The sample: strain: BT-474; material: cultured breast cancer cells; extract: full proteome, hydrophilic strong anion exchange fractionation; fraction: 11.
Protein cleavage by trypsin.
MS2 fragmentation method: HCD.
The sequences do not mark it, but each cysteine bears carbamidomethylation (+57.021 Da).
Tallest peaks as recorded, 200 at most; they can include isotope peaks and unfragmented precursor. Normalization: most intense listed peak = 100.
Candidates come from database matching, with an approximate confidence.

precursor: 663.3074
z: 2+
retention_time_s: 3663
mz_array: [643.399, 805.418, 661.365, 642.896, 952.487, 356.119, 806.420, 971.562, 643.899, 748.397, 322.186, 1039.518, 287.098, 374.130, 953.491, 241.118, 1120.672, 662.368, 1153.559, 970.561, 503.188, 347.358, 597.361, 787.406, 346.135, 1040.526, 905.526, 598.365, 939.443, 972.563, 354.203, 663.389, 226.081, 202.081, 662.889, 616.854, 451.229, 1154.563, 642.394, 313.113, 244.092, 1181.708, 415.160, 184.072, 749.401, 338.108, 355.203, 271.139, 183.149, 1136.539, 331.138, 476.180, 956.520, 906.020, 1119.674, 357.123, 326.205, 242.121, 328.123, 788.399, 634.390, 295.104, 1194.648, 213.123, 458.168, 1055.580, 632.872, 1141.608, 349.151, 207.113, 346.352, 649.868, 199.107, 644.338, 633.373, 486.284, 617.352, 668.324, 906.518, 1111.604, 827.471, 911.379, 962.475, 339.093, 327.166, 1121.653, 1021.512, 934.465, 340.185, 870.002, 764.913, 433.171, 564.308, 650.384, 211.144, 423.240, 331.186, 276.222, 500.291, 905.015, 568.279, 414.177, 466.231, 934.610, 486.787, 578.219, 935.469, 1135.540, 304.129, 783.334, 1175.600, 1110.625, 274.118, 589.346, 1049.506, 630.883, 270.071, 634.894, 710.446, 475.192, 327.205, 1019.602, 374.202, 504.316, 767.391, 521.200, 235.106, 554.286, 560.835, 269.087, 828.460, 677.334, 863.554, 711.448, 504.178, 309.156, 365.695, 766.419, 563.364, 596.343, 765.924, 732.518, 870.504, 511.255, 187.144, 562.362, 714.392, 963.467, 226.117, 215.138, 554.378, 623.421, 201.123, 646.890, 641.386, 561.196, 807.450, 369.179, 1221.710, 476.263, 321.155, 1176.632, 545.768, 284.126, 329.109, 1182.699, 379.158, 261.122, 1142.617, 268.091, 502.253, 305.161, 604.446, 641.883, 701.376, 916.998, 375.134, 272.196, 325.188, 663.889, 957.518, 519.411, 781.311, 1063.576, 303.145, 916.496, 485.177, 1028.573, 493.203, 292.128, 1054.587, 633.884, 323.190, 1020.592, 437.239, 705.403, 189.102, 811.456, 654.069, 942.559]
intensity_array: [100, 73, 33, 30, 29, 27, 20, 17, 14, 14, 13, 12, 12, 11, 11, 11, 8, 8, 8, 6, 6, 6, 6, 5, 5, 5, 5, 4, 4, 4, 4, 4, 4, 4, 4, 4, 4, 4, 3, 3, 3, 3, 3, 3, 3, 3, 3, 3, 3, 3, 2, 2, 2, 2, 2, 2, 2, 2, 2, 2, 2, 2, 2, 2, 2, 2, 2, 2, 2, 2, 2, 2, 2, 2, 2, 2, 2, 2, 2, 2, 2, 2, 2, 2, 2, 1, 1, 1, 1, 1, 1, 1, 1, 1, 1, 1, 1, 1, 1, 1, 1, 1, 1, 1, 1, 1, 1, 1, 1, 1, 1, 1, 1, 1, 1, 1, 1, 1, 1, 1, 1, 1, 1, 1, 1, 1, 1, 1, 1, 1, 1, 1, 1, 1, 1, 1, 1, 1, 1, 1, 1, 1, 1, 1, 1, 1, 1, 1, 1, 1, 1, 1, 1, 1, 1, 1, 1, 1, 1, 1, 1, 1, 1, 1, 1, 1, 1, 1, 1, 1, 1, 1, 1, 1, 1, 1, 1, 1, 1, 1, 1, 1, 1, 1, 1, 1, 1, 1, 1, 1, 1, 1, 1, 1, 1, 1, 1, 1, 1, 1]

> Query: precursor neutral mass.
By the relation M = (m/z − 1.00728) × 2, M is 1324.600 Da.

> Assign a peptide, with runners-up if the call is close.
(carb)-ENSFGSPLEFR (99%)

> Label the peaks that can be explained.
y2	322.186
y3	451.229
y4	564.308
y5	661.365
y5^2+	331.186
y6	748.397
y7	805.418
y8	952.487
y9	1039.518
y10	1153.559
b2	287.098
b3	374.130
b4	521.200
b5	578.219
y2-17	305.161
y5-17	644.338
y6-18^2+	365.695
y7-18	787.406
y7-17	788.399
y9-18	1021.512
y9-18^2+	511.255
y10-18	1135.540
y10-17	1136.539
y10-18^2+	568.279
b2-18	269.087
b2-17	270.071
b3-18	356.119
b4-18	503.188
b5-17	561.196
a3	346.135
a4	493.203
internal-PL-28	183.149
internal-NS-18	184.072
internal-NS	202.081
internal-SF-28	207.113
internal-PL	211.144
internal-SF	235.106
internal-SFG-18	274.118
internal-SFG	292.128
internal-NSF-18	331.138
internal-PLE	340.185
internal-NSF	349.151
internal-SFGS	379.158
y2 M+1	323.190
b3-18 M+1	357.123
b3 M+1	375.134
y5 M+1	662.368
y6 M+1	749.401
y7 M+1	806.420
y8 M+1	953.491
y9 M+1	1040.526
y10 M+1	1154.563

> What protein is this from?
Serine/arginine repetitive matrix protein 2 (SRRM2, Q9UQ35), residues 1324 to 1334.

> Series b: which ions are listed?
b2, b3, b4 and b5.

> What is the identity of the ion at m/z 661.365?
At m/z 661.365 the ion is y5, which denotes the last 5 residues (PLEFR), charge 1+.

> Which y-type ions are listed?
y2, y3, y4, y5, y6, y7, y8, y9 and y10.